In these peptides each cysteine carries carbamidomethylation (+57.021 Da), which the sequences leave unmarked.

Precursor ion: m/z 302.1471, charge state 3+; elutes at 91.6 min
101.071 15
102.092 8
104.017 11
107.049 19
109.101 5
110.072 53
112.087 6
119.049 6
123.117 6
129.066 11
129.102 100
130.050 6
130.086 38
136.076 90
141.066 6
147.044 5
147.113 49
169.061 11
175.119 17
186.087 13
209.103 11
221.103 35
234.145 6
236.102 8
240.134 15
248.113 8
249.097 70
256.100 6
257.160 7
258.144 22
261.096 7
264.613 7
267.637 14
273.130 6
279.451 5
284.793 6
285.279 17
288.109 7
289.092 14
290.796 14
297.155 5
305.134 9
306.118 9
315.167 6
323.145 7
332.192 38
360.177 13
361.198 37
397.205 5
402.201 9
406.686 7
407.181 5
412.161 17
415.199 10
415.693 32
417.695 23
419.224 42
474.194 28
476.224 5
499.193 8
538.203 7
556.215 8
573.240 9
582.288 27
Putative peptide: GQHYSGQK
Estimated probability: 99%
Close rivals: nothing close
Precursor error: -0.5 ppm | Bond coverage: 5 of 7 | Protein: Semenogelin-1 (SEMG1, P04279) | Position in protein: 45-52 | Measured neutral mass: 903.419 Da
Annotation: 147.113 = y1, 332.192 = y3, 419.224 = y4, 582.288 = y5, 360.177 = y6(2+), 186.087 = b2, 323.145 = b3, 573.240 = b5, 129.102 = y1-H2O, 130.086 = y1-NH3, 257.160 = y2-H2O, 258.144 = y2-NH3, 315.167 = y3-NH3, 402.201 = y4-NH3, 415.199 = y7-H2O(2+), 415.693 = y7-NH3(2+), 169.061 = b2-NH3, 305.134 = b3-H2O, 306.118 = b3-NH3, 556.215 = b5-NH3, 101.071 = immonium Q, 110.072 = immonium H, 136.076 = immonium Y

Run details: The sample was obtained from Homo sapiens. Conditions of this sample: material: ejaculated spermatozoa. Peptides were generated by digestion with trypsin. The technique used to fragment the peptides was HCD.